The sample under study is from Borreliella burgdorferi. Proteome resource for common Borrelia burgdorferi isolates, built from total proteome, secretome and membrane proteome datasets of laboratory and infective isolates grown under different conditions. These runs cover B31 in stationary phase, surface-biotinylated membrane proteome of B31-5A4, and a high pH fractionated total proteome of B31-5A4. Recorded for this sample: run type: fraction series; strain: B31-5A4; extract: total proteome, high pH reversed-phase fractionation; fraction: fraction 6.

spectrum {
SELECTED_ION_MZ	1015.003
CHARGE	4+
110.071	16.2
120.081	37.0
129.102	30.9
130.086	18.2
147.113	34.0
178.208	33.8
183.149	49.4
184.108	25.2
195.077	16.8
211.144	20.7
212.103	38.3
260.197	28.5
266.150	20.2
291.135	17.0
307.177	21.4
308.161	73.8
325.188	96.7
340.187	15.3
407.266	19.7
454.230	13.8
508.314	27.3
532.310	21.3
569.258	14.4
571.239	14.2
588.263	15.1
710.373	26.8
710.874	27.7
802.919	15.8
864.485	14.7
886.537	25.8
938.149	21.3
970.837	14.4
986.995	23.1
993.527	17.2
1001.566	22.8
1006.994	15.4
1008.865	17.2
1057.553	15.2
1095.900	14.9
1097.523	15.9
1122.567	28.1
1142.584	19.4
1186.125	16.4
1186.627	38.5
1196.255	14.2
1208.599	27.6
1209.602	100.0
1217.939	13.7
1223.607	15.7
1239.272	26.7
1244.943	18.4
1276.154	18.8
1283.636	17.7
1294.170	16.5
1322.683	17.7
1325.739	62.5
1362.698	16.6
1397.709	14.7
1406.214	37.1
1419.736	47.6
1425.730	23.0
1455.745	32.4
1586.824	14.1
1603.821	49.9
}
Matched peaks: immonium H (110.071); immonium F (120.081); y1-18 (129.102); y1-17 (130.086); y1 (147.113); internal-PI-28 (183.149); a2 (184.108); b2-17 (195.077); internal-PI (211.144); b2 (212.103); y2 (260.197); b3-18 (307.177); b3-17 (308.161); b3 (325.188); internal-PIE (340.187); y3 (407.266); b4 (454.230); y4 (508.314); b5 (569.258); y12(2+) (710.373); y12(2+) iso1 (710.874); y7 (864.485); y26(3+) (970.837); y8 (993.527); y28(3+) (1057.553); y9 (1122.567); y21(2+) (1186.125); y21(2+) iso1 (1186.627); y10 (1209.602); y33(3+) (1244.943); y23(2+) (1294.170); y11 (1322.683); y24(2+) (1362.698); y25-17(2+) (1397.709); y25(2+) (1406.214); y12 (1419.736); y26(2+) (1455.745); y14 (1603.821)
Leading candidate: NPIEDGM[Oxidation]NFIVSHTDSPRLDAKPSPISEENELTFIK (99%)
Modified residues: oxidation on M7 | Monoisotopic mass: 4055.9786 Da | Bond coverage: 21 of 35 | Neutral mass: 4055.983 Da | Order not shown by the fragments: N1-P2, G6-N8, F9-I10, T14-D15, S16-K22, P23-S24, N30-L32